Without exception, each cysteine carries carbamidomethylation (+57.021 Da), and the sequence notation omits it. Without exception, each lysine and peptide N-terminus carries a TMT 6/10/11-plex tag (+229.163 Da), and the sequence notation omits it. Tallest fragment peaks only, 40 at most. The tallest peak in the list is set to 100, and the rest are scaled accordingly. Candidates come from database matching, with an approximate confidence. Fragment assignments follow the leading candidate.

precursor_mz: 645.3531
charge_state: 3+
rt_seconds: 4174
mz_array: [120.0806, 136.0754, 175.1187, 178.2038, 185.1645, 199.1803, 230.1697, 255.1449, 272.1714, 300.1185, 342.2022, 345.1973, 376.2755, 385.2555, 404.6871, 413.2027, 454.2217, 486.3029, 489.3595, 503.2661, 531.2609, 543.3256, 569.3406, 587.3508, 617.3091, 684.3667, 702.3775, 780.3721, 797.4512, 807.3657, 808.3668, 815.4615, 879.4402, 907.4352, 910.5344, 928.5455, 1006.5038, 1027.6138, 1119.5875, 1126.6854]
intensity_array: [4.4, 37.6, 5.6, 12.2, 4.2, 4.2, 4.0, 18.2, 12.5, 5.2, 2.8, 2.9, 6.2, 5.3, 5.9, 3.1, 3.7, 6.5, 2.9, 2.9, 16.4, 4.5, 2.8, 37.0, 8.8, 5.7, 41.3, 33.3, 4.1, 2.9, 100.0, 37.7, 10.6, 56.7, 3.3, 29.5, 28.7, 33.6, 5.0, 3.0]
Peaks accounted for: 175.1187 is y(1) +R; 272.1714 is y(2) +P; 385.2555 is y(3) +L; 486.3029 is y(4) +T; 587.3508 is y(5) +T; 702.3775 is y(6) +D; 815.4615 is y(7) +L; 928.5455 is y(8) +L; 1027.6138 is y(9) +V; 1126.6854 is y(10) +V; 345.1973 is b(1) +D; 531.2609 is b(3) +GE; 808.3668 is b(5) +NY; 907.4352 is b(6) +V; 1006.5038 is b(7) +V; 1119.5875 is b(8) +L; 255.1449 is y(2)-NH3; 569.3406 is y(5)-H2O; 684.3667 is y(6)-H2O; 797.4512 is y(7)-H2O; 910.5344 is y(8)-H2O; 503.2661 is a(3); 780.3721 is a(5); 879.4402 is a(6); 342.2022 is int LLD; 136.0754 is imm Y; 230.1697 is tag ion
Peptide: DGENYVVLLDTTLPR
Estimated probability: 99%
PTMs: only the fixed ones
Formula: C83[13C]4H141N20[15N]O28
Cleavages seen: 12 of 14
Protein match: BOS complex subunit NOMO1 (Nomo1, Q6GQT9)
Location: 1098-1112
Species: Mus musculus
Order taken from the database: G2-E3, N4-Y5

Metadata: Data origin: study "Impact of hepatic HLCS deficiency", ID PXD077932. Organism of origin: Mus musculus. Sample details: run type: fraction series; material: liver; genotype: Hlcs floxed; time: 24 h fasted; tmt mix: eGFP-injected control and iCre-injected Hlcs liver knockout; fraction: 13. For digestion, trypsin was used. MS2 spectra: HCD, acquired on Orbitrap Fusion Lumos.